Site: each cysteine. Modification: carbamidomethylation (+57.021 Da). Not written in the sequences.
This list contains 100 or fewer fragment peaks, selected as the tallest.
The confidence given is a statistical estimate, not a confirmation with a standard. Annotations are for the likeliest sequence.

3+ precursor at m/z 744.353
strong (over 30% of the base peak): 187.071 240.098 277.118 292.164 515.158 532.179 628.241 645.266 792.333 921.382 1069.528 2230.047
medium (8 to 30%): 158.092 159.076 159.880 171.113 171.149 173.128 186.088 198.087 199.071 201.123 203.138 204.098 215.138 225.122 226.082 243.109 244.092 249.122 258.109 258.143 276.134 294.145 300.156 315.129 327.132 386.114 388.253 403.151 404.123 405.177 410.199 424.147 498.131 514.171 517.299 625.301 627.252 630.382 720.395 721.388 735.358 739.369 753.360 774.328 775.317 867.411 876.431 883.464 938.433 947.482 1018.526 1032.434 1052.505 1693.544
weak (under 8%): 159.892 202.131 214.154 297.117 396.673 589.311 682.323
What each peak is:
y2: 203.14
b2-17: 226.08
b2: 243.11
y3-17: 300.16
b3-17: 386.11
NCE internal: 404.12
FEQ internal: 405.18
b4-18: 514.17
b4-17: 515.16
b4: 532.18
b5-18: 627.25
b5-17: 628.24
b5: 645.27
y6: 720.40
b6-18: 774.33
b6-17: 775.32
b6: 792.33
y7: 883.46
b7: 921.38
y9-17: 1052.51
y9: 1069.53
Likeliest peptide: QNCELFEQLGEYKFQNAL (high)
Modified residues: only the fixed ones; Elemental formula: C99H147N25O32S; Theoretical neutral mass: 2230.0365 Da; Matched intensity: 42%; Species: Homo sapiens; Neutral mass: 2230.037 Da; Termini: one end was not made by the enzyme

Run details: Source species: Homo sapiens. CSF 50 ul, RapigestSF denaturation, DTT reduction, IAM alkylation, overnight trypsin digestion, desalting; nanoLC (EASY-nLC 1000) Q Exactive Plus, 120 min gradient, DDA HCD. Experimental condition: material: cerebrospinal fluid. Protease used: trypsin. The software merged each recognised isotope cluster into one peak at charge 1.